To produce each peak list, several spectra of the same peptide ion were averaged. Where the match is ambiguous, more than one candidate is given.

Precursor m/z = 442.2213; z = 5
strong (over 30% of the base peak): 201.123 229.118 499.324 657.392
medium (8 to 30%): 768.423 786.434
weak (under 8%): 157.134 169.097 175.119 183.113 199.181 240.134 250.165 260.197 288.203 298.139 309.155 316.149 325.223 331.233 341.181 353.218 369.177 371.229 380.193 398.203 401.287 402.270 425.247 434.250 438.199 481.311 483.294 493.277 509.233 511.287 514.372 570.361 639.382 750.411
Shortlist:
1) WGHSAIVNTSGNGDC[Carbamidomethyl]HIILR, weak
Annotated peaks: y1 175.119 | y2 288.203 | y3 401.287 | y4 514.372

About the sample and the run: organism=Escherichia coli. Fragmented by HCD.